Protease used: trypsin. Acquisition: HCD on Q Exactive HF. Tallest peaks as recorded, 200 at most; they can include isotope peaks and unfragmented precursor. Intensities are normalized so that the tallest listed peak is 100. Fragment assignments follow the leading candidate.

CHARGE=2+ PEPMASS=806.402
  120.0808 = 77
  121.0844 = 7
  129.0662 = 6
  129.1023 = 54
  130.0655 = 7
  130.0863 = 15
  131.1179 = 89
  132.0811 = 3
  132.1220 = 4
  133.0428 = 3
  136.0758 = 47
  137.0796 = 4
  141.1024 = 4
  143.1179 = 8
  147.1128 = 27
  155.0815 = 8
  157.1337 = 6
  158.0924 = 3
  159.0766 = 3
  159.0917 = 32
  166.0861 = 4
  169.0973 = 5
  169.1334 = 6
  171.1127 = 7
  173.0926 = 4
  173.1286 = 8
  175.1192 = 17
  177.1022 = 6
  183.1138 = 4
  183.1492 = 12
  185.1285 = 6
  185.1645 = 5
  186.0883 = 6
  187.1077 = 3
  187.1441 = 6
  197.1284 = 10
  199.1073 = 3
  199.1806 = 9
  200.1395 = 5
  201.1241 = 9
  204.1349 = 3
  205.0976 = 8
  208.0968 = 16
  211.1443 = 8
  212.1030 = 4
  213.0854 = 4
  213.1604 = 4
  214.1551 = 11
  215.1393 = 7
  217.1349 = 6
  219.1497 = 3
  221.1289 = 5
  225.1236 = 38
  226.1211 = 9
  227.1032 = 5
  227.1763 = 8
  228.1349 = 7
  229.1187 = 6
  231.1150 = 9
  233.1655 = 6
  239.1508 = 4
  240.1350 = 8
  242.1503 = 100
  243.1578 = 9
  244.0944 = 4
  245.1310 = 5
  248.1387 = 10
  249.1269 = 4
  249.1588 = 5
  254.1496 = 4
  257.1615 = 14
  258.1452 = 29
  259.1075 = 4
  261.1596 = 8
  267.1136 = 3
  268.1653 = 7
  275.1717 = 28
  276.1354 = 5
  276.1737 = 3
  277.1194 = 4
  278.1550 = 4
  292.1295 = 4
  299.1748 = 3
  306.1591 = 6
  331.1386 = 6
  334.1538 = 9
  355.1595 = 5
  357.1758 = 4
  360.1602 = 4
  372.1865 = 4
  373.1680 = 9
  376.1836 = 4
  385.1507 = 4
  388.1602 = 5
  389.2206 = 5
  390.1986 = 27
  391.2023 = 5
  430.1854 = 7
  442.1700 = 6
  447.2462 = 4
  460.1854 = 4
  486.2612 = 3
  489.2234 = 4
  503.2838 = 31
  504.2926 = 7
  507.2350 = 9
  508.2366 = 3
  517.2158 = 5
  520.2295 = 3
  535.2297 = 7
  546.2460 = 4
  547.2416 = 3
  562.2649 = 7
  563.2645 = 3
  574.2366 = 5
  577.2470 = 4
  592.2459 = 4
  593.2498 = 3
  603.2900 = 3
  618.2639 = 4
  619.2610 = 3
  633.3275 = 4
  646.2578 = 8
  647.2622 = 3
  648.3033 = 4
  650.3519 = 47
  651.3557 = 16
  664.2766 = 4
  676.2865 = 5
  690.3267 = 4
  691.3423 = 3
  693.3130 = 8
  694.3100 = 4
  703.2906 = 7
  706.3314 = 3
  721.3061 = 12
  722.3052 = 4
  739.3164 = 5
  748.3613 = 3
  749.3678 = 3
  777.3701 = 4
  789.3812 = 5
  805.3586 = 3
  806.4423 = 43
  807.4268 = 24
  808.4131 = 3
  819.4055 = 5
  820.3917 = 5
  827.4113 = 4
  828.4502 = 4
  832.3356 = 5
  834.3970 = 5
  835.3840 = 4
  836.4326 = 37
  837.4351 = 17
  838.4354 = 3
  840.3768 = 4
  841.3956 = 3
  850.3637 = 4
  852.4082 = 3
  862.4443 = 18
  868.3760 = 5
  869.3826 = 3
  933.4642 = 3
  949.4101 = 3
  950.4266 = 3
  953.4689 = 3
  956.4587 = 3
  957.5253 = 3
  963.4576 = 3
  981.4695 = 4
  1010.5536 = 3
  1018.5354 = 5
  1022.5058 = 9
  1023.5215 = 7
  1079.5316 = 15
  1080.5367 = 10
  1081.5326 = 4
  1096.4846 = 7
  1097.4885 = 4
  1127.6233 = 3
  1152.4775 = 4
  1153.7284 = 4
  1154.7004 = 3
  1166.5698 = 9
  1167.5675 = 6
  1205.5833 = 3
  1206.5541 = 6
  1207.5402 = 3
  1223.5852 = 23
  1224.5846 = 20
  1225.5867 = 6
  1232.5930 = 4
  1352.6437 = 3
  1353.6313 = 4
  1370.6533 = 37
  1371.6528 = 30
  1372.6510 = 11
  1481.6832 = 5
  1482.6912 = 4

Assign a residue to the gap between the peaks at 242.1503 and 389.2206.
Observed 147.0703, residue mass 147.0684, matched to phenylalanine (F).

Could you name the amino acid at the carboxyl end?
K = lysine.

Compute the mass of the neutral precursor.
1610.789 Da = 2 × (m/z − 1.00728).

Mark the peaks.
[(120.0808, "immonium F"), (121.0844, "immonium F 13C"), (129.1023, "y1-18"), (130.0863, "y1-17"), (147.1128, "y1"), (159.0917, "immonium W"), (177.1022, "internal-FG-28"), (201.1241, "internal-LD-28"), (205.0976, "internal-FG"), (214.1551, "a2"), (225.1236, "b2-17"), (229.1187, "internal-LD"), (233.1655, "internal-FL-28"), (242.1503, "b2"), (244.0944, "internal-DQ"), (248.1387, "internal-QF-28"), (257.1615, "y2-18"), (258.1452, "y2-17"), (261.1596, "internal-FL"), (275.1717, "y2"), (276.1354, "internal-QF"), (276.1737, "y2 13C"), (292.1295, "internal-FGS"), (306.1591, "internal-WF-28"), (331.1386, "internal-SGW"), (334.1538, "internal-WF"), (357.1758, "internal-LDQ"), (372.1865, "y3-18"), (373.1680, "y3-17"), (388.1602, "internal-GSGW"), (389.2206, "b3"), (390.1986, "y3"), (391.2023, "y3 13C"), (430.1854, "internal-GWW"), (486.2612, "y4-17"), (503.2838, "y4"), (562.2649, "internal-WFLD"), (563.2645, "internal-WFLD 13C"), (603.2900, "y10-18(2+)"), (633.3275, "y5-17"), (650.3519, "y5"), (651.3557, "y5 13C"), (819.4055, "y6-17"), (836.4326, "y6"), (837.4351, "y6 13C"), (838.4354, "y6 13C2"), (1022.5058, "y7"), (1079.5316, "y8"), (1080.5367, "y8 13C"), (1081.5326, "y8 13C2"), (1166.5698, "y9"), (1167.5675, "y9 13C"), (1205.5833, "b10-17"), (1206.5541, "y10-17"), (1223.5852, "y10"), (1224.5846, "y10 13C"), (1225.5867, "y10 13C2"), (1352.6437, "y11-18"), (1353.6313, "y11-17"), (1370.6533, "y11"), (1371.6528, "y11 13C"), (1372.6510, "y11 13C2"), (1481.6832, "y12-17"), (1482.6912, "y12-17 13C")]

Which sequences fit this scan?
1. IQFGSGWWFLDQK, probability 99%

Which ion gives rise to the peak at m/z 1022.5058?
The peak at m/z 1022.5058 belongs to y7, i.e. the last 7 residues (WWFLDQK), charge 1+.

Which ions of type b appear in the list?
b2 and b3.